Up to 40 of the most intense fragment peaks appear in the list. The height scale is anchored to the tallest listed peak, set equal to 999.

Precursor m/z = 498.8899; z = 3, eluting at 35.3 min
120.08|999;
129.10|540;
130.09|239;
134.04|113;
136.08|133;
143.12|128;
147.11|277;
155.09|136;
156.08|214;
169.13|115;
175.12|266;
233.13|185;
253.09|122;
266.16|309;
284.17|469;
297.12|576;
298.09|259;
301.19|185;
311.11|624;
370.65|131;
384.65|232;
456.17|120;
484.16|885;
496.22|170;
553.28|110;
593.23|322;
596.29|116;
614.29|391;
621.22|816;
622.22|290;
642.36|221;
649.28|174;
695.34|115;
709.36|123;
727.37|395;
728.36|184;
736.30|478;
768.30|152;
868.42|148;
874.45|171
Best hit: HC[Carbamidomethyl]ADHFLNSEHK
Estimated confidence: 99%
Molecular formula: C63H91N21O20S; Mass error: +0.6 ppm; Intensity explained: 60%; Backbone bonds with an ion: 7 of 11; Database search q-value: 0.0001; Source protein: Serine/threonine-protein kinase mTOR (MTOR, P42345); Residues: 605-616; Precursor neutral mass: 1493.648 Da
Annotated peaks:
120.08 F immonium
129.10 y1-H2O
130.09 y1-NH3
147.11 y1
253.09 internal DH
266.16 y2-H2O
284.17 y2
298.09 b2
311.11 b5++
384.65 b6++
484.16 b4
593.23 a5
614.29 y5
621.22 b5
709.36 y6-H2O
727.37 y6

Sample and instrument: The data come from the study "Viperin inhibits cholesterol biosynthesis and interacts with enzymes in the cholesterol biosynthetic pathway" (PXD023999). The sample comes from Homo sapiens. The study asks how the antiviral protein viperin affects cholesterol biosynthesis and which proteins it binds. FLAG-tagged viperin or empty vector was expressed in HEK293T cells, and anti-FLAG immunoprecipitates were analysed by label-free proteomics in triplicate to define the viperin interactome. The proteins had been digested by trypsin. Instrument: Orbitrap Fusion (fragmentation by HCD).